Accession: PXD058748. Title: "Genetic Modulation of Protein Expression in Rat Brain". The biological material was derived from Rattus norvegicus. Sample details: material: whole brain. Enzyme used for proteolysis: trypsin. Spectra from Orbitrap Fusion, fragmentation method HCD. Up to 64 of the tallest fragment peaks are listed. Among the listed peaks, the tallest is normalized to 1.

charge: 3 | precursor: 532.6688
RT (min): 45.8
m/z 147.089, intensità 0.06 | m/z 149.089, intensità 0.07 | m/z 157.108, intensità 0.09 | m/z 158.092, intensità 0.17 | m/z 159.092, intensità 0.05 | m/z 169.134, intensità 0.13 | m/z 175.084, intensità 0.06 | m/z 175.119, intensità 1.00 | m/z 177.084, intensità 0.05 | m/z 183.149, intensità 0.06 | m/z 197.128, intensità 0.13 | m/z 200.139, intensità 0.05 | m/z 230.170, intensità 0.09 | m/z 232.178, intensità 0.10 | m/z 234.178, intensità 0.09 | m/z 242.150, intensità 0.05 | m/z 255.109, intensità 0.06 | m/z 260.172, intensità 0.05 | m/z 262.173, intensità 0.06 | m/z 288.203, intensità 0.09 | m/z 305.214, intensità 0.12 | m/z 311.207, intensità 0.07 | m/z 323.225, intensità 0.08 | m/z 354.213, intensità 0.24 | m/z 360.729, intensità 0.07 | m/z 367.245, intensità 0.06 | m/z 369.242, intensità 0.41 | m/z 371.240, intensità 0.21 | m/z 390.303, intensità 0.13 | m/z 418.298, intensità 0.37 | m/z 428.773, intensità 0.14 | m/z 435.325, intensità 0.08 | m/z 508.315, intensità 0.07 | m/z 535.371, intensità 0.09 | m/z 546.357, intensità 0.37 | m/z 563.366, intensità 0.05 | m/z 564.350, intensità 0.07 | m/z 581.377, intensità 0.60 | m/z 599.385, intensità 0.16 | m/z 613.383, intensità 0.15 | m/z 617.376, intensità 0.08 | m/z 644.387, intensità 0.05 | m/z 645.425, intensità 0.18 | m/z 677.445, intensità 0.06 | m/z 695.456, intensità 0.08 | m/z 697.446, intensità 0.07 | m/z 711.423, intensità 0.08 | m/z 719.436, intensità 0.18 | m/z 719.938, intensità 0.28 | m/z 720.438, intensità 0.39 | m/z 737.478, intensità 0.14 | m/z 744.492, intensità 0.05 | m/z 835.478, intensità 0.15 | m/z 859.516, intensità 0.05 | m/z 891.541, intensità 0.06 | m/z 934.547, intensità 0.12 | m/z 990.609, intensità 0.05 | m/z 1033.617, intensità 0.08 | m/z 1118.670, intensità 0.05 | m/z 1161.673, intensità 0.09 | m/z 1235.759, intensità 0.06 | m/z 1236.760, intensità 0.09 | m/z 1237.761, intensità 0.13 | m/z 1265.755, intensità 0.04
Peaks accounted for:
175.119,y1 +R
371.240,y3 +PV
581.377,y5 +PL
737.478,y6 +R
369.242,y6^2
418.298,b1 +[TMTpro]-L
546.357,b2 +Q
645.425,b3 +V
744.492,b4 +V
859.516,b5 +D
508.315,b6^2 +R
613.383,b8^2 +PL
157.108,y1-18
158.092,y1-17
354.213,y3-17
564.350,y5-17
360.729,y6-17^2
835.478,y7-17
934.547,y8-17
1033.617,y9-17
1161.673,y10-17
390.303,a1
169.134,int. PV-28
197.128,int. PV
367.245,int. RPL
305.214,cleaved tag
First choice: [TMTpro]-LQVVDRPLPVR
Confidence in the match: 0.99
Mods: a TMTpro tag on the N-terminus; Formula: C66[13C]7H127N19[15N]2O18; Calculated monoisotopic mass: 1594.9844 Da; Bonds covered: 8 of 10; Organism: Rattus norvegicus; Neutral mass: 1594.985 Da; Order not shown by the fragments: P7-L8, P9-V10